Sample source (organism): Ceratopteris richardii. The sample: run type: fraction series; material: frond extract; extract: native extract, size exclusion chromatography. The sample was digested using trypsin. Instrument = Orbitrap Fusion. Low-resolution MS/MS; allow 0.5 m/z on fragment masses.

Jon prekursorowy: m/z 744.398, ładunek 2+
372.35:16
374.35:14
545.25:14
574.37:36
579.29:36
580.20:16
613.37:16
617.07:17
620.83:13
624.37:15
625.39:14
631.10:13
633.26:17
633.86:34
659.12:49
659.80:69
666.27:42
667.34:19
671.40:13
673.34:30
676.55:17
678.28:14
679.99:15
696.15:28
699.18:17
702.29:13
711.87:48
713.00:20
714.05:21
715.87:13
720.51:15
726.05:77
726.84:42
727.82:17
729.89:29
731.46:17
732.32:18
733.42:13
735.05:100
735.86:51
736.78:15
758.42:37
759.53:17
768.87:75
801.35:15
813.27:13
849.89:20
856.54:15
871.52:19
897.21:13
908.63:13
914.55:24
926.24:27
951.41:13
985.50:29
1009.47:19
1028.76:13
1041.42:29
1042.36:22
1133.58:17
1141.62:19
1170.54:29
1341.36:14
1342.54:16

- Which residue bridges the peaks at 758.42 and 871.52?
  Gap of 113.10 observed, consistent with residue mass 113.08 for leucine or isoleucine (L/I).

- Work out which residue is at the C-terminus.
  Lysine (K).

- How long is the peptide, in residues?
  Residues: 14.

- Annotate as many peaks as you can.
  y5 574.37
y7 758.42
y8 871.52
y9 985.50
y11 1170.54
y12(2+) 659.80
b6 617.07
b8 801.35
b9 914.55
b11 1141.62
p-18(2+) 735.05
y7 13C 759.53

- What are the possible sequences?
  AVM[Oxidation]GQNLALNIAEK [0.99]

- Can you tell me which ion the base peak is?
  The peak at m/z 735.05 comes from p-18(2+), that is, the whole peptide after loss of water.

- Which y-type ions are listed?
  y5, y7, y8, y9, y11 and y12.

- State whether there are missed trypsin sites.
  Missed cleavages: none.

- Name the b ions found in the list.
  b6, b8, b9 and b11.